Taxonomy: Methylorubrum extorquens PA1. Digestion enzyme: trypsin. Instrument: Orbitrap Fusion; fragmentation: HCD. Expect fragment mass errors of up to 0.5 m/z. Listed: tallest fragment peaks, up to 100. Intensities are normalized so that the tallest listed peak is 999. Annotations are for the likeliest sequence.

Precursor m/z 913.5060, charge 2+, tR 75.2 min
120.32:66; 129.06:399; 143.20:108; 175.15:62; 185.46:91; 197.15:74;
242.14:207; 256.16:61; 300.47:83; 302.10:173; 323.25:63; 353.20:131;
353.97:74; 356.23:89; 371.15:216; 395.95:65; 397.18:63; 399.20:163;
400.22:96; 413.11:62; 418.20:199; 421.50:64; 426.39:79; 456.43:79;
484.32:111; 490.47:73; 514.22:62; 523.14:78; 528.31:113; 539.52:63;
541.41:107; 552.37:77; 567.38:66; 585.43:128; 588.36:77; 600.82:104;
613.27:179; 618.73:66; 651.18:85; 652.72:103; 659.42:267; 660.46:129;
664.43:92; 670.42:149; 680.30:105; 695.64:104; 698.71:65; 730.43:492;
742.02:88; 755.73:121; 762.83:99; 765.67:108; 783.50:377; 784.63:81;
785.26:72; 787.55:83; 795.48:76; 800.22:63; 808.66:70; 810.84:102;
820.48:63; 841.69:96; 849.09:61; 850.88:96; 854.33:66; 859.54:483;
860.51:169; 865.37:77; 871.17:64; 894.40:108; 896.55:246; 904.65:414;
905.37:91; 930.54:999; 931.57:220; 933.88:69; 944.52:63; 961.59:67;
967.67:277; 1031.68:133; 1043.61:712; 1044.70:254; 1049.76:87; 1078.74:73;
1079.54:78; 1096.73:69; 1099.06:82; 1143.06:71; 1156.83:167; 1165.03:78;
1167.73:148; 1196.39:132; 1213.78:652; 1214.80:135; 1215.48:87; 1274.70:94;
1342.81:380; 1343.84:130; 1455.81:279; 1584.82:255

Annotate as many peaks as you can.
y1 +R (175.15) | y3 +NE (418.20) | y6 +GAL (659.42) | y7 +A (730.43) | y8 +E (859.54) | y9 +A (930.54) | y10 +L (1043.61) | y12 +GL (1213.78) | y13 +E (1342.81) | y14 +L (1455.81) | y15 +E (1584.82) | b2 +LK (242.14) | b3 +E (371.15) | b4 +L (484.32) | b5 +E (613.27) | b6 +G (670.42) | b7 +L (783.50) | b8 +L (896.55) | b9 +A (967.67) | b10 +E (1096.73) | b11 +A (1167.73) | y4-NH3 (514.22) | b3-H2O (353.20) | b10-H2O (1078.74) | b10-NH3 (1079.54) | a4 (456.43) | a5 (585.43) | parent-H2O++ (904.65) | y6 isotope (660.46) | b7 isotope (784.63) | y8 isotope (860.51) | y9 isotope (931.57) | y10 isotope (1044.70) | y12 isotope (1214.80) | y13 isotope (1343.84)

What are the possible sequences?
1. LKELEGLLAEAGALNER, probability 99%